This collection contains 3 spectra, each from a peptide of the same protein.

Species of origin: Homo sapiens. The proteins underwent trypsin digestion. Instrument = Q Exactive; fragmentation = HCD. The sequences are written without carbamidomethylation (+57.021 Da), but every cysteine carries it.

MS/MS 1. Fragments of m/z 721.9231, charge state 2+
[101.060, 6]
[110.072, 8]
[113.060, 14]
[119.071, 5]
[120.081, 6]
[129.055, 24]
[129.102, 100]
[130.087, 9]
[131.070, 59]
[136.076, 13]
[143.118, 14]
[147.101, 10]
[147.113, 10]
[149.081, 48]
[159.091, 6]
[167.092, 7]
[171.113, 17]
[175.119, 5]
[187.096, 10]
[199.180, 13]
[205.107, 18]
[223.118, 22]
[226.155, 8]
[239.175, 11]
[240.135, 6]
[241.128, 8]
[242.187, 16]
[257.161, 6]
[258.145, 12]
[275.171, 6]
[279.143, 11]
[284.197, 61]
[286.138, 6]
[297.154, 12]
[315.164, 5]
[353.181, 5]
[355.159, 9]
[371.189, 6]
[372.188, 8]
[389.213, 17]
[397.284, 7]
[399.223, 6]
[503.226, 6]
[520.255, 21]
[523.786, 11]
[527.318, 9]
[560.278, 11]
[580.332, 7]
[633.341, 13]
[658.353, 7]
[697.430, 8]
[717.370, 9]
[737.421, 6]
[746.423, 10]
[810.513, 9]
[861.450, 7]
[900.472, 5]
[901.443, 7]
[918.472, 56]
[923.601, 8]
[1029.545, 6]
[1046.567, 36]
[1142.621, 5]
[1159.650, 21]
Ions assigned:
129.102	y1-H2O
130.087	y1-NH3
143.118	a2
147.113	y1
171.113	b2
242.187	LK internal
257.161	y2-H2O
258.145	y2-NH3
275.171	y2
284.197	b3
286.138	GDI internal
372.188	y3-NH3
389.213	y3
397.284	b4
399.223	GDIL internal
503.226	y4-NH3
520.255	y4
523.786	y9++
580.332	y10++
633.341	y5
697.430	b7
746.423	y6
810.513	b8
861.450	y7
900.472	y8-H2O
901.443	y8-NH3
918.472	y8
923.601	b9
1029.545	y9-NH3
1046.567	y9
1142.621	y10-NH3
1159.650	y10
Assignment: GLILKGDILMNQK
Est. probability: 0.99

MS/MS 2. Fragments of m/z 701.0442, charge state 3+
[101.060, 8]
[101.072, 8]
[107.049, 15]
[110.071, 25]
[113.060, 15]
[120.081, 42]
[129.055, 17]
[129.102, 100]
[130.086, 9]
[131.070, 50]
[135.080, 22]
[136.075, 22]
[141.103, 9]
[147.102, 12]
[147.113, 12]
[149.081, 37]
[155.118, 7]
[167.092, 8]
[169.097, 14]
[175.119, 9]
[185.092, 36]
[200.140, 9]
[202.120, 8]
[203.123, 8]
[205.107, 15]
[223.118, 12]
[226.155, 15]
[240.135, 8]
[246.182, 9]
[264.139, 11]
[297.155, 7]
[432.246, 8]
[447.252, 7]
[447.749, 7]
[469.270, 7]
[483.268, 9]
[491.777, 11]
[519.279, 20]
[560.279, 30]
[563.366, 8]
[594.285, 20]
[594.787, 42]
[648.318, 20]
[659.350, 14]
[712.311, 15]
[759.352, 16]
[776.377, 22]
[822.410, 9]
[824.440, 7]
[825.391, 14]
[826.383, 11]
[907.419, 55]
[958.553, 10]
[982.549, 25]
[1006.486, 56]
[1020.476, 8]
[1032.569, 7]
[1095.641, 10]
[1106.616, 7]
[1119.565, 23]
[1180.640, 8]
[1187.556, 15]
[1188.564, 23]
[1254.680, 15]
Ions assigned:
101.072	Imm-Q
110.071	Imm-H
120.081	Imm-F
129.102	y1-H2O
130.086	y1-NH3
147.113	y1
246.182	y2
432.246	y4
447.252	b8-H2O++
447.749	b8-NH3++
483.268	b9-NH3++
491.777	b9++
519.279	y5
563.366	b5
648.318	y6
759.352	y7-NH3
776.377	y7
907.419	y8
982.549	b9
1006.486	y9
1095.641	b10
1119.565	y10
Assignment: HKLALFNSAIVMQESGEVK
Est. probability: 0.99

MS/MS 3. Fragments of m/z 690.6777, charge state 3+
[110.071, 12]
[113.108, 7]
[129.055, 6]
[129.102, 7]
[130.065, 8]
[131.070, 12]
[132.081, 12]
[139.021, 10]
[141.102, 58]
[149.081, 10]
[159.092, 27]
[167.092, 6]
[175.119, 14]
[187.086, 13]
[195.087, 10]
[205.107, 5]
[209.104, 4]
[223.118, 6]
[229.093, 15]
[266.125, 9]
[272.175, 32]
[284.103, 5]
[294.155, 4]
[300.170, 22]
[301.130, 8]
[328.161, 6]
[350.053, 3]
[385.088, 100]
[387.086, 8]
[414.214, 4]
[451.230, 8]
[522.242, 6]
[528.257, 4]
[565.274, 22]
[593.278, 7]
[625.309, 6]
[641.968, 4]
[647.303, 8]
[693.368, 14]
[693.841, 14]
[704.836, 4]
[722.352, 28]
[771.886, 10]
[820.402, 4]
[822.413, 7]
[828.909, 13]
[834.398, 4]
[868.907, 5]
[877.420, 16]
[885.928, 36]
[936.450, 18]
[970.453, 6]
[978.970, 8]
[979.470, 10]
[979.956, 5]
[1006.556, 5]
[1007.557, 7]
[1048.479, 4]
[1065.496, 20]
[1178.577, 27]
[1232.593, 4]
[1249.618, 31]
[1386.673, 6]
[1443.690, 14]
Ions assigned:
110.071	Imm-H
159.092	Imm-W
167.092	GH-CO internal
175.119	y1
195.087	GH internal
209.104	HA internal
229.093	NN internal
266.125	GHA internal
272.175	a2
294.155	VGH internal
300.170	b2
301.130	WN internal
328.161	NNV internal
414.214	b3
451.230	y3
528.257	b4
565.274	y4
625.309	y10++
693.368	y5
693.841	y11++
722.352	y12++
771.886	y13++
820.402	y14-NH3++
822.413	y6
828.909	y14++
877.420	y15-NH3++
885.928	y15++
936.450	y7
970.453	y16-NH3++
978.970	y16++
979.470	y16++ 13C
1065.496	y8
1178.577	y9
1232.593	y10-NH3
1249.618	y10
1386.673	y11
1443.690	y12
Assignment: LWNNVGHALENEKNFER
Est. probability: 0.99

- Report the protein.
  Protein O-mannosyl-transferase TMTC3 (TMTC3, Q6ZXV5).

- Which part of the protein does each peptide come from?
  LWNNVGHALENEKNFER (448-464), HKLALFNSAIVMQESGEVK (631-649), GLILKGDILMNQK (739-751).

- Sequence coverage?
  49 of 915 residues (5%).